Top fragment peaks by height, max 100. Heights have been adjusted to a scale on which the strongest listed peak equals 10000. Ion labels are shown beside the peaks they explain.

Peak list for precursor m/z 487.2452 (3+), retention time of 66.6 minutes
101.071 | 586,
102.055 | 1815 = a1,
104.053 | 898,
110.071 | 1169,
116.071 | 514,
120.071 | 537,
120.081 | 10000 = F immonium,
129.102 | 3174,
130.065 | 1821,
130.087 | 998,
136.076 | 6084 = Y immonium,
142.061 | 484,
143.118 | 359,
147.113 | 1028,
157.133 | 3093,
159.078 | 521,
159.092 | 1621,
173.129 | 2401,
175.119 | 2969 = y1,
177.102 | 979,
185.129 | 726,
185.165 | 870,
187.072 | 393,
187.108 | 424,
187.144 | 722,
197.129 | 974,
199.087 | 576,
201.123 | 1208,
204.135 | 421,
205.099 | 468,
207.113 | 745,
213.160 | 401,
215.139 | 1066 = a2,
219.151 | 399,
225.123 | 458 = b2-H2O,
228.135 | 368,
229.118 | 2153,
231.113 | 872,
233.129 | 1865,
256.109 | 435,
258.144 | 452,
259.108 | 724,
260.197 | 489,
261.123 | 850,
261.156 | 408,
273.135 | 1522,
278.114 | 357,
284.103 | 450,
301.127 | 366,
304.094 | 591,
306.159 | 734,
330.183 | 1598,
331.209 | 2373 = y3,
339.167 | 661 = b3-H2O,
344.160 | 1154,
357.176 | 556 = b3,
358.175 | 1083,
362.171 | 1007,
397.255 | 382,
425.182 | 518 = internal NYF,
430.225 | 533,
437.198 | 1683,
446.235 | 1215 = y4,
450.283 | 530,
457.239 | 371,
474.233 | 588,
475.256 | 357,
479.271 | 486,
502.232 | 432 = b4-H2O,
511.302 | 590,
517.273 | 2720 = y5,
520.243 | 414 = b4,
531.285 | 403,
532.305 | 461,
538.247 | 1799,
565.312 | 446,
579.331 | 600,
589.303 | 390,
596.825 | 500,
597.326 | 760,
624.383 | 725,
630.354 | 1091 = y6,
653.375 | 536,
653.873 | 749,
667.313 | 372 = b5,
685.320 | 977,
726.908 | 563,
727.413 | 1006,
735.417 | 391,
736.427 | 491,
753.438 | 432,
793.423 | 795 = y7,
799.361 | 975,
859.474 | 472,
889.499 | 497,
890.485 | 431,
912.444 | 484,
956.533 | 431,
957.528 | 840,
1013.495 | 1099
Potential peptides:
1. EINYFYLADGVR (confident)
Modified residues: none; Elemental formula: C68H98N16O20; Monoisotopic mass: 1458.7143 Da; Explained intensity: 33%; Bonds covered: 8 of 11; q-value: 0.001; Observed mass: 1458.714 Da; Order taken from the database: E1-N3, G10-V11
Another precursor seems to contribute: ALPYTINFTMMR (3+, m/z 486.58): 185.129 [b2], 306.159 [y2], 437.198 [y3], 538.247 [y4], 685.320 [y5], 799.361 [y6], 912.444 [y7], 1013.495 [y8]

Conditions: The biological source of the sample is Maribacter sp. MAR_2009_72. The sample: strain: MAR_2009_72 (DSM 29384); material: cells; medium: HaHa_100V with 0.3 g/L casamino acids; treatment: galactose; dose: 2 g/L; time: harvest at OD600 0.25. Cleavage enzyme: trypsin. Run on Q Exactive HF, fragmented with HCD.